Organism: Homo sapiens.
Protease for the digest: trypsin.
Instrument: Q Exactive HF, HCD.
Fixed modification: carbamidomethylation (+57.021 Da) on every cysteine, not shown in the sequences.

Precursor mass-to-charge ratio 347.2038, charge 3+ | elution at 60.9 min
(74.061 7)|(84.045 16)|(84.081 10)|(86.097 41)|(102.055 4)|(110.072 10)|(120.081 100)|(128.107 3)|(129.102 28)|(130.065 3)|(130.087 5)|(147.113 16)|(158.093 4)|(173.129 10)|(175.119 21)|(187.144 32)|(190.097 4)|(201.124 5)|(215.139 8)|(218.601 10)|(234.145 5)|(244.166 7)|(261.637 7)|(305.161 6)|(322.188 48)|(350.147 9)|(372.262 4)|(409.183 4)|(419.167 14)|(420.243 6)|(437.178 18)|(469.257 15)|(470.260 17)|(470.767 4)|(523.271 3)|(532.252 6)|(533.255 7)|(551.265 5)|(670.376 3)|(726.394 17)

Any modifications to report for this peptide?
Nope.

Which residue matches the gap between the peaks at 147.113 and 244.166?
That is a gap of 97.053, so it matches proline (P) (residue mass 97.053).

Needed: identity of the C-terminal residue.
Lysine (K).

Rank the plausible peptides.
1) VTLFTHPPK: very strong, 99%

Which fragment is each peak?
147.113,y1
74.061,y1++
244.166,y2
726.394,y6
420.243,y7++
470.767,y8++
201.124,b2
129.102,y1-H2O
130.087,y1-NH3
173.129,a2
187.144,TL-CO internal
215.139,TL internal
84.081,immonium K-NH3
86.097,immonium L/I
110.072,immonium H
120.081,immonium F